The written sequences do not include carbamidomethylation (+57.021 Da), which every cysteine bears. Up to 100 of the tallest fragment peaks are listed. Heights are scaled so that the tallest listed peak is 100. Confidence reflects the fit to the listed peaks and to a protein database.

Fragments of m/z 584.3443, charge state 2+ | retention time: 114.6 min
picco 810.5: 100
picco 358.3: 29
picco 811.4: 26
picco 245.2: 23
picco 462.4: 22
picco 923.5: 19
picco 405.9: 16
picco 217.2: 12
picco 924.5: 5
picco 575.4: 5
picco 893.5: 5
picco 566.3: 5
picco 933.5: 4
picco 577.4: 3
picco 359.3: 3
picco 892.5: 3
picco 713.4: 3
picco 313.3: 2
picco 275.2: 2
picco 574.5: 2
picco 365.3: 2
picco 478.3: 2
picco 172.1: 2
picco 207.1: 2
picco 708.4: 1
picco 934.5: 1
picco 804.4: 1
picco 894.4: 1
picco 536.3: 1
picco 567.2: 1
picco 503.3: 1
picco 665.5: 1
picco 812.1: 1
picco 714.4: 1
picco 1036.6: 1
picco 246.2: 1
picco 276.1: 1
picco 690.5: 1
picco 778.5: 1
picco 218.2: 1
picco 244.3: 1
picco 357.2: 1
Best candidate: MLLPPILDQK
Match probability: 0.99
Runners-up: none
Mass error: +0.6 ppm | Matched intensity: 86% | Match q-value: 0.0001 | Stretches of unproven order: M1-L2, P5-I6, Q9-K10
Peak identities:
275.2 → y2
503.3 → y4
713.4 → y6
810.5 → y7
405.9 → y7(2+)
923.5 → y8
462.4 → y8(2+)
245.2 → b2
358.3 → b3
778.5 → b7
893.5 → b8
217.2 → a2
575.4 → precursor-H2O(2+)
359.3 → b3 13C
714.4 → y6 13C
811.4 → y7 13C
894.4 → b8 13C
924.5 → y8 13C

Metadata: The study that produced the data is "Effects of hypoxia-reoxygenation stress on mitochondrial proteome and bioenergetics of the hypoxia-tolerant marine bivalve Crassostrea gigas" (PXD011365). The sample originates from Magallana gigas. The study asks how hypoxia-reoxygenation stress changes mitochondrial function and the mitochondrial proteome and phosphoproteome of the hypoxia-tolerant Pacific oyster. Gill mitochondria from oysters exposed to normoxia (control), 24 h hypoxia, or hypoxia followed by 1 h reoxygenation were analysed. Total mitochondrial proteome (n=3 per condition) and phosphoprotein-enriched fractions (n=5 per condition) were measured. Sample conditions: material: gill mitochondria; extract: phosphoprotein-enriched mitochondrial proteins. Proteins were cut into peptides with trypsin. Frag. method: CID. Expect fragment mass errors of up to 0.5 m/z.